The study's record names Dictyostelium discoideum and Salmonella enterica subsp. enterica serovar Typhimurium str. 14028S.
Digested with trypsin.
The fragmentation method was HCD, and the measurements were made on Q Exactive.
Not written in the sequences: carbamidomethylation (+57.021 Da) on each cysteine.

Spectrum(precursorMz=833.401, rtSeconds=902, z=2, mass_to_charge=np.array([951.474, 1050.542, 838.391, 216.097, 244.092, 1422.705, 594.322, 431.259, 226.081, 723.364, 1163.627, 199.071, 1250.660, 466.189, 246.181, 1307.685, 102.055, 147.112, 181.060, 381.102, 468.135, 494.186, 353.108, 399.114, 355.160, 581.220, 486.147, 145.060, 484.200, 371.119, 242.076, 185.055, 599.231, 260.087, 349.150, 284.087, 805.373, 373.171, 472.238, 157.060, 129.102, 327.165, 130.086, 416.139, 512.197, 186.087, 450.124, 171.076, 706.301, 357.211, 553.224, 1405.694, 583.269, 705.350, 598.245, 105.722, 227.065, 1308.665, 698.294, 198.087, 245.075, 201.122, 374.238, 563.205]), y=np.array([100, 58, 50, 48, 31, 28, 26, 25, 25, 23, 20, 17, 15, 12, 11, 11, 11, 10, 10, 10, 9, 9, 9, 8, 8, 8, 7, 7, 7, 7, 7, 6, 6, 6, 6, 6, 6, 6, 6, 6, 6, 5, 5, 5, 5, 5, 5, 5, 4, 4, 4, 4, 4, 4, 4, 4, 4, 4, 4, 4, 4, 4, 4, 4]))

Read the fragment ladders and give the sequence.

Taking the precursor at m/z 833.401 with its charge of 2+, we get a neutral mass of 1664.787 Da.

y ladder (C-terminus first), start = water + proton (19.018):
y1 147.112: +128.094 = K
y2 246.181: +99.069 = V
y3 374.238: +128.057 = Q
y4 431.259: +57.021 = G
y5 594.322: +163.063 = Y
y6 723.364: +129.042 = E
y7 838.391: +115.027 = D
y8 951.474: +113.083 = L/I
y9 1050.542: +99.068 = V
y10 1163.627: +113.085 = L/I
y11 1250.660: +87.033 = S
y12 1307.685: +57.025 = G
y13 1422.705: +115.020 = perhaps D
The last y ion falls 243.09 short of MH+, which corresponds to possibly D + Q, or E + N, or G + W

b-ion series, N-terminus onward, starting at 1.007 (a proton):
b2 244.092: +243.085 = possibly D + Q, or E + N, or G + W
b4 416.139: +172.047 = possibly D + G

Together the steps give [243.085][115.020]GSLVLDEYGQVK, with each open stretch written as its mass. L = Leu or Ile.

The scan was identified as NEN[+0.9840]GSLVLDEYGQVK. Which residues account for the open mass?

NE accounts for the 243.085 gap (calc. 243.086).
N[+0.9840] accounts for the 115.020 gap (calc. 115.027).
Whole peptide: calculated 1664.789 Da, measured 1664.787.

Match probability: 0.95
Assigned peaks: y1 (147.112), y2 (246.181), y3 (374.238), y4 (431.259), y5 (594.322), y6 (723.364), y7 (838.391), y8 (951.474), y9 (1050.542), y10 (1163.627), y11 (1250.660), y12 (1307.685), y13 (1422.705), b2 (244.092), b4 (416.139), y1-H2O (129.102), y1-NH3 (130.086), y3-NH3 (357.211), y6-H2O (705.350), b2-H2O (226.081), b2-NH3 (227.065), b4-NH3 (399.114), b5-NH3 (486.147), b6-H2O (598.245), b6-NH3 (599.231), b7-NH3 (698.294), a2 (216.097), int(GS) (145.060), int(GQ) (186.087), int(SL) (201.122), int(N[+0.9840]GS-H2O) (242.076), int(EN[+0.9840]) (245.075), int(N[+0.9840]GS) (260.087), int(YGQ) (349.150), int(N[+0.9840]GSL) (373.171), imm(E) (102.055)